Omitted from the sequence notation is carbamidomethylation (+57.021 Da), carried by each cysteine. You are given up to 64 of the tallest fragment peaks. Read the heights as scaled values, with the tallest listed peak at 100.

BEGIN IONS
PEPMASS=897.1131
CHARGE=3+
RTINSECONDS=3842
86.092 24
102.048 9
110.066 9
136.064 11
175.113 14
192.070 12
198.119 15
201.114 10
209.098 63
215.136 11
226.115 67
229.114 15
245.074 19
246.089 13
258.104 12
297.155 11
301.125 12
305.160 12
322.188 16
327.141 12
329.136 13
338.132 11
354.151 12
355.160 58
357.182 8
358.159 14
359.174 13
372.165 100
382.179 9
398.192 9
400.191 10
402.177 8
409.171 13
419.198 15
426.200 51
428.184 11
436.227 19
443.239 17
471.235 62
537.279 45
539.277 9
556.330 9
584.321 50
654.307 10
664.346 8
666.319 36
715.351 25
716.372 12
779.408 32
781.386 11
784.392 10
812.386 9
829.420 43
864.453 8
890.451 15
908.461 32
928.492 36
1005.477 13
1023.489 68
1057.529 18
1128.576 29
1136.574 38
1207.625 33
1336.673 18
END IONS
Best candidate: AHYVLMNVEAPQEAIDELETNFR
How sure: secure, 99%
Mods: none | Molecular formula: C118H181N31O39S | Error: +11.9 ppm | Explained intensity: 76% | Backbone bonds with an ion: 20 of 22 | Neutral mass: 2688.317 Da
Annotated peaks:
mz,ion
175.113,y1
209.098,b2
245.074,internal DE
246.089,internal MN
297.155,internal APQ
305.160,y2-17
322.188,y2
354.151,b3-18
355.160,internal PQE
358.159,internal IDE
359.174,internal LMN
372.165,b3
419.198,y3-17
426.200,internal EAPQ
436.227,y3
443.239,a4
471.235,b4
537.279,y4
539.277,internal PQEAI
556.330,a5
584.321,b5
654.307,internal PQEAID
666.319,y5
715.351,b6
779.408,y6
781.386,y13(2+)
812.386,b7-17
829.420,b7
890.451,y7-18
908.461,y7
928.492,b8
1005.477,y8-18
1023.489,y8
1057.529,b9
1128.576,b10
1136.574,y9
1207.625,y10
1336.673,y11

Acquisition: Phosphopeptide enrichment by HAMMOC (hydroxy acid-modified metal oxide chromatography) followed by LC-MS/MS; some runs analyse a precipitate fraction. Protease used: trypsin.